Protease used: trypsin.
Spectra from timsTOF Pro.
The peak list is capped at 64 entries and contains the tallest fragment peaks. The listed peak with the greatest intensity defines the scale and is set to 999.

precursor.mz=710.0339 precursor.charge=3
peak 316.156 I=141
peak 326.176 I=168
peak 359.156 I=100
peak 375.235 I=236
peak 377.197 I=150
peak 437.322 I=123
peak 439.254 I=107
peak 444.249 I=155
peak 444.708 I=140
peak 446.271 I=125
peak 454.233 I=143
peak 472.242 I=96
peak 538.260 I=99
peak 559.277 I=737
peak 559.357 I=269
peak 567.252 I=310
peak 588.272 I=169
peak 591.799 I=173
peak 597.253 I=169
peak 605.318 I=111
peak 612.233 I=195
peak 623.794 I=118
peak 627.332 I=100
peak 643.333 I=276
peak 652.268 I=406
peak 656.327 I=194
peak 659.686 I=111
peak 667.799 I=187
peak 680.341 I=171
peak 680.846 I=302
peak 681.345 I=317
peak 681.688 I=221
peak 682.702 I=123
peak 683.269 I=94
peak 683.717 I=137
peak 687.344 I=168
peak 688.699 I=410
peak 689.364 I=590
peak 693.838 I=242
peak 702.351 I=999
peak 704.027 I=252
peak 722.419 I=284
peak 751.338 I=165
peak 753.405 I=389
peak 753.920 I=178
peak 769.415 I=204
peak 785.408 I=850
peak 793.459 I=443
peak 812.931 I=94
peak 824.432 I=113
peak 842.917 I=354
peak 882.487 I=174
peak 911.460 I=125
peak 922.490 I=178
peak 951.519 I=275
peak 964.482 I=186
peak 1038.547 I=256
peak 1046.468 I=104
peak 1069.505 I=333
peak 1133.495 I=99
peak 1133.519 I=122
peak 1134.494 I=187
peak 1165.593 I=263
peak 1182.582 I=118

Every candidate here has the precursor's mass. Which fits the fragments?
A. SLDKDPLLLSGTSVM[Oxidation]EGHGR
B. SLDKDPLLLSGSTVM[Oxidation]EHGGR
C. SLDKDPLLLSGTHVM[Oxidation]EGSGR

C
Matched b and y ions stand at 15 for A, 14 for B and 18 for C.

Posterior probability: 99%
Peak labels:
  652.268 y6+
  751.338 y7+
  444.708 y8++
  1046.468 y10+
  1133.495 y11+
  567.252 y11++
  623.794 y12++
  680.341 y13++
  785.408 y15++
  842.917 y16++
  964.482 y18++
  316.156 b3+
  444.249 b4+
  559.277 b5+
  656.327 b6+
  769.415 b7+
  882.487 b8+
  689.364 b13++
  588.272 y6-CH4SO+
  687.344 y7-CH4SO+
  1069.505 y11-CH4SO+
  1182.582 y12-CH4SO+
  591.799 y12-CH4SO++
  753.405 y15-CH4SO++
  680.846 b13-NH3++
  688.699 precursor-CH4SO+++
  704.027 precursor-H2O+++
  359.156 internal-DKD
  439.254 internal-DPLL
  472.242 internal-LDKD
  681.345 b13-NH3++ iso1